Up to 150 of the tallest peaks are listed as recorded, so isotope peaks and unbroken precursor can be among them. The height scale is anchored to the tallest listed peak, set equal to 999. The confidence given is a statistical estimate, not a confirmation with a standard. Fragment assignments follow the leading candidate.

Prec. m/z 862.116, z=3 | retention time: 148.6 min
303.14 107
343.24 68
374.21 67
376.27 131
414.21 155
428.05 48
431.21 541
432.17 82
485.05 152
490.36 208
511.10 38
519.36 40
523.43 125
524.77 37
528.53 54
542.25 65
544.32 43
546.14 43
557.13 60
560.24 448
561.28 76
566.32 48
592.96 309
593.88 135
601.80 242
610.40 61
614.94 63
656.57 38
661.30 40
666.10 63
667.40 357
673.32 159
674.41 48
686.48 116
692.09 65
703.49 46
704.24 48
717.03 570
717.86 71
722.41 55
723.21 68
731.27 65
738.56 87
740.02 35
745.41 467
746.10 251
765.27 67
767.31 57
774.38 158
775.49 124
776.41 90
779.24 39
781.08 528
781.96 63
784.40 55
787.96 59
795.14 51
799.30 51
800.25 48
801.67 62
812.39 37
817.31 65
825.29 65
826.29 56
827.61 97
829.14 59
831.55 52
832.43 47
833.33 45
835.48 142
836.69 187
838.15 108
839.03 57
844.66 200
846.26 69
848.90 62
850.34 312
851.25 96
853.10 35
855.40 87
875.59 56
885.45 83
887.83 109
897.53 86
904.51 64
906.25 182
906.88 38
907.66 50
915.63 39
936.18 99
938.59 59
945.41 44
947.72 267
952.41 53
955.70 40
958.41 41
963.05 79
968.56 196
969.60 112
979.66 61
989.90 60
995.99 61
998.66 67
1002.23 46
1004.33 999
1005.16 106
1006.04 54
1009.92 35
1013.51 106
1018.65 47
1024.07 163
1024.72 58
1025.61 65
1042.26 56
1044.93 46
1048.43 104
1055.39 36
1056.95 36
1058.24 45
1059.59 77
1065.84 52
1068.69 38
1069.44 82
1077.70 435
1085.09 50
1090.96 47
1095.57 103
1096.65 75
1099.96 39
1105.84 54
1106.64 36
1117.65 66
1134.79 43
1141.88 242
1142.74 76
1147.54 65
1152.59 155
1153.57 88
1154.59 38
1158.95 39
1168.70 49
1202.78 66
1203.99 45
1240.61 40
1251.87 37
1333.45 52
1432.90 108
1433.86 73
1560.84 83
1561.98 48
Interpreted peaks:
y2 303.14
b1 343.24
y3 374.21
b2 414.21
y4 431.21
y4 isotope 432.17
y5-H2O 542.25
y5 560.24
y5 isotope 561.28
b9++ 601.80
b10++ 667.40
y6 673.32
y6 isotope 674.41
b11++ 717.03
b12++ 745.41
y7 774.38
b13++ 781.08
b5 784.40
b6 855.40
b15++ 906.25
b7 968.56
b7 isotope 969.60
b17-H2O++ 1004.33
b17++ 1013.51
b18++ 1077.70
y10 1095.57
y10 isotope 1096.65
b20++ 1141.88
y11 1152.59
y11 isotope 1153.57
b13 1560.84
b13 isotope 1561.98
Peptide: [TMT6plex]-LAIQEALSM[Oxidation]MVGAYSTLEGAQR (confidence 75%); alternatively [TMT6plex]-LAIQEALSMM[Oxidation]VGAYSTLEGAQR (confidence 25%)
Same sequence; the site is what is uncertain.

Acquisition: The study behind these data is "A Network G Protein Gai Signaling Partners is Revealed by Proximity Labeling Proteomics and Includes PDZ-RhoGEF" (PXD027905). The analysed material came from Homo sapiens. Proteolysis: trypsin. Instrument used: Orbitrap Fusion. Fragmentation used: CID. Fragment masses are of low resolution, good to about 0.5 m/z.